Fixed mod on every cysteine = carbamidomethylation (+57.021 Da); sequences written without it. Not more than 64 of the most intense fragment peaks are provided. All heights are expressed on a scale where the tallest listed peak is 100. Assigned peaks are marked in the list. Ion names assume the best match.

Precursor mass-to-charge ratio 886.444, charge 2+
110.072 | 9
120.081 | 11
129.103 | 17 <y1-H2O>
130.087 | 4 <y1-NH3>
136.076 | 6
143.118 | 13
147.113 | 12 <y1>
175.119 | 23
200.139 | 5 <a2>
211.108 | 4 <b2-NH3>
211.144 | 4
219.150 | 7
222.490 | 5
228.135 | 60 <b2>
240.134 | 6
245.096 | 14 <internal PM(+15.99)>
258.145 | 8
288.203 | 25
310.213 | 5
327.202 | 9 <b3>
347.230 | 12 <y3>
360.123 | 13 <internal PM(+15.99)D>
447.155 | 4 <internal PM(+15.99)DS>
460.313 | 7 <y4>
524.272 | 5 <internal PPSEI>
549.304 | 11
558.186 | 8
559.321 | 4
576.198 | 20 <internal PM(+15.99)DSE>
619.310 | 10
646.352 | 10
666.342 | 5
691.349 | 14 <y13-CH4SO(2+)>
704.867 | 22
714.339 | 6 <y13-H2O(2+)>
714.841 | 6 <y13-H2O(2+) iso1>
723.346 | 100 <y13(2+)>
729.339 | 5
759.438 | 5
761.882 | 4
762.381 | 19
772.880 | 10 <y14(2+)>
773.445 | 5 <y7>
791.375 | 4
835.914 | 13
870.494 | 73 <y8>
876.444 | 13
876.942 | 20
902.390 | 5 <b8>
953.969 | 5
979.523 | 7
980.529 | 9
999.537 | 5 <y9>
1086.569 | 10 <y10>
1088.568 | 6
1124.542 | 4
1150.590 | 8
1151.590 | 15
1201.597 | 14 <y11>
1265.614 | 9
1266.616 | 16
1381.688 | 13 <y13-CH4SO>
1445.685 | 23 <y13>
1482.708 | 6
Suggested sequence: INVPM(+15.99)DSEPPSEISLK
Posterior probability: 99%
Mods: oxidation on M5
Explained intensity: 56%
From protein: Coatomer subunit beta (COPB1, P53618)
Residues: 12-27
Taxon: Homo sapiens
Observed mass: 1770.873 Da
Order taken from the database: I1-N2, P4-M5, P10-E12, S14-L15

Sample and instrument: Source organism: Homo sapiens. Sample conditions: material: bladder tissue; method: LC-MS/MS, Q Exactive HF. The fragmentation method was HCD.